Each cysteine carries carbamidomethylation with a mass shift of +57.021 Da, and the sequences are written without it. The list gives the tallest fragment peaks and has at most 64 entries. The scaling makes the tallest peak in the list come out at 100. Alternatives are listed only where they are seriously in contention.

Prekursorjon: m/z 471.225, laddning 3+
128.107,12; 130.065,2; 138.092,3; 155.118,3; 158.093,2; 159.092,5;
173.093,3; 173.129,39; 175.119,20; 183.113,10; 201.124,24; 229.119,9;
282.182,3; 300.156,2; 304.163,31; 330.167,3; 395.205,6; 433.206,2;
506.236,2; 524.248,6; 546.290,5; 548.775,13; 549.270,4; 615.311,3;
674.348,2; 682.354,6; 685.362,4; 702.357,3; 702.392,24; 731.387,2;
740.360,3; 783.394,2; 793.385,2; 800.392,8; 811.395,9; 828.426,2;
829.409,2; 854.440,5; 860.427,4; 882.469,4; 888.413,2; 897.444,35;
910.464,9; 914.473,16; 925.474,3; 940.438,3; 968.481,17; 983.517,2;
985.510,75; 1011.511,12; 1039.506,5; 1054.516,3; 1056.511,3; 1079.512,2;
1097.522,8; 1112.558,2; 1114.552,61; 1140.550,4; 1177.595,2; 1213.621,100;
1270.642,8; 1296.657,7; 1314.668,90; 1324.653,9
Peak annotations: a2 at 173.129 | b2 at 201.124 | y1 at 175.119 | b2-18 at 183.113 | y3 at 395.205 | y4 at 524.248 | immonium W at 159.092 | b5 at 615.311 | y4-18 at 506.236 | y1-17 at 158.093
Sequence: SLREESWEYGR (almost certain, 98%)
Modifications: none
Chemical formula: C61H90N18O21
Share of listed intensity explained: 15%
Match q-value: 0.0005
Protein match: Putative RNA-binding protein Luc7-like 1 (Luc7l, Q9CYI4)
Location: 331-341
Species: Mus musculus

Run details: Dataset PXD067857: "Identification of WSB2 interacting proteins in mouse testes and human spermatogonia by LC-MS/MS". Species in the dataset: Homo sapiens and Mus musculus. Experimental condition: material: testis lysate; treatment: control IgG pull-down. Protease: trypsin. Acquisition instrument: Orbitrap Fusion Lumos. Peaks come from MaxQuant's processed lists, in which most multiply charged fragments are given as 1+.